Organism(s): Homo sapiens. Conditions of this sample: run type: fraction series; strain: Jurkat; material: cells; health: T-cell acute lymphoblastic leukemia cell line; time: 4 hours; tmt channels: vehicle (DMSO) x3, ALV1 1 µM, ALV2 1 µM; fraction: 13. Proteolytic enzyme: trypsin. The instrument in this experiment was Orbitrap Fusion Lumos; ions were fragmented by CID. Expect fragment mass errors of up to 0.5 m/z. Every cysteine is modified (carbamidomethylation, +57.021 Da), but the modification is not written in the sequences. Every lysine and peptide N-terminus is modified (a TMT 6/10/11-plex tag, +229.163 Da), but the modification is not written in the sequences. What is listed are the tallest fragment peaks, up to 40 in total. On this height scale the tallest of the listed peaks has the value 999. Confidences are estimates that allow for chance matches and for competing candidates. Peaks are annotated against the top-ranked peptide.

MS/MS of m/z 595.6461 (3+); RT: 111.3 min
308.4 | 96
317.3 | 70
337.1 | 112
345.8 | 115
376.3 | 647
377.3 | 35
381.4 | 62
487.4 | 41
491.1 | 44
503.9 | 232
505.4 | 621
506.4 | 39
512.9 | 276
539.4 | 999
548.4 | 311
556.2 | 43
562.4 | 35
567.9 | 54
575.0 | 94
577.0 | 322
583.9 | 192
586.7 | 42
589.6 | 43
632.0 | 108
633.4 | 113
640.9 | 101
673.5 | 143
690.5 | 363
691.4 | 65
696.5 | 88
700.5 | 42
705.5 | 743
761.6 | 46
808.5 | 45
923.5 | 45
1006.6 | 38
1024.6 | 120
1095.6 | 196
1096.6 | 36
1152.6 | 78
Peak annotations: 376.3 is y1 +K, 505.4 is y2 +E, 633.4 is y3 +Q, 317.3 is y3 2+, 690.5 is y4 +G, 345.8 is y4 2+, 761.6 is y5 +A, 381.4 is y5 2+, 377.3 is b1 +F, 808.5 is b4 +NVW[Dioxidation], 923.5 is b5 +D, 1024.6 is b6 +T, 512.9 is b6 2+, 1095.6 is b7 +A, 548.4 is b7 2+, 1152.6 is b8 +G, 577.0 is b8 2+, 640.9 is b9 2+ +Q, 487.4 is y2-H2O, 673.5 is y4-NH3, 1006.6 is b6-H2O, 503.9 is b6-H2O 2+, 539.4 is b7-H2O 2+, 567.9 is b8-H2O 2+, 632.0 is b9-H2O 2+, 562.4 is a3, 506.4 is y2 isotope, 691.4 is y4 isotope, 1096.6 is b7 isotope
Possible peptides:
1) FNVW[Dioxidation]DTAGQEK [strong, 85%]
Monoisotopic mass: 1783.9147 Da
Error: +1.0 ppm
Matched intensity: 78%
Cleavages seen: 8 of 10
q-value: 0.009
From protein: GTP-binding nuclear protein Ran (RAN, P62826)
Position in protein: 61-71
Taxon: Homo sapiens
Neutral mass: 1783.916 Da
Residues the ladder does not order: N2-W4